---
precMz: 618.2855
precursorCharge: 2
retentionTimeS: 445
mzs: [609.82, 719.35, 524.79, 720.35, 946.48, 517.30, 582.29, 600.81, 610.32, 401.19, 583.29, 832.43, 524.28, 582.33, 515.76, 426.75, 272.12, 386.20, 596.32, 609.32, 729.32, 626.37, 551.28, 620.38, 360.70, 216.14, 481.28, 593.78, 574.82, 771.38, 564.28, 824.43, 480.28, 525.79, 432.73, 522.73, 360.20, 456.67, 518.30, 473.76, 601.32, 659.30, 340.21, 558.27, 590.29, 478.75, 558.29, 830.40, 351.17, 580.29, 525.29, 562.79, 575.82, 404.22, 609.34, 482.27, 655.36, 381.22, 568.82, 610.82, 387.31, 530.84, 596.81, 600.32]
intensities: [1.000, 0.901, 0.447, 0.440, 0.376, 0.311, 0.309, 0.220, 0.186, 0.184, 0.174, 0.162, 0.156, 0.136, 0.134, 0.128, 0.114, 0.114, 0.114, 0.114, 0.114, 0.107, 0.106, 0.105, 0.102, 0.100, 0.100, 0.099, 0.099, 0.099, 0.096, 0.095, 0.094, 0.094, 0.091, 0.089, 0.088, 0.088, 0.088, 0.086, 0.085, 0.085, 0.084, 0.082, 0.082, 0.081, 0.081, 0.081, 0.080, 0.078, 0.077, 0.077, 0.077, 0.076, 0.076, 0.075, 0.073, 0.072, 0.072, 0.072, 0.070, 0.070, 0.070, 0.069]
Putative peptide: STTNLHEYDR
Match confidence: 0.99
Lower-ranked matches: nothing close
Formula: C51H78N16O20
Mass error: -1.1 ppm
Cleavages seen: 6 of 9
From protein: Vacuolar morphogenesis protein 6 (VAM6, Q07468)
Location: 92-101
Taxon: Saccharomyces cerevisiae
Precursor neutral mass: 1234.556 Da
Stretches of unproven order: E7-R10
Matched peaks:
582.29 → y4
719.35 → y5
360.20 → y5++
832.43 → y6
946.48 → y7
524.28 → y8++
574.82 → y9++
404.22 → b4
517.30 → b5
564.28 → y4-H2O
272.12 → b3-H2O
386.20 → b4-H2O
626.37 → a6
473.76 → y7++ or b8++
609.32 → precursor-H2O++
518.30 → b5 13C
720.35 → y5 13C

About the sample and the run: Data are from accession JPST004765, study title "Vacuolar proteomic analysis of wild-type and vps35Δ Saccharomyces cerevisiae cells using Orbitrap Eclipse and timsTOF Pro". Species sampled: Saccharomyces cerevisiae. Conditions of this sample: strain: BY4741; material: isolated vacuoles; genotype: wild type; time: stationary phase. Digestion: trypsin. The fragment scans are low resolution (about ±0.5 m/z).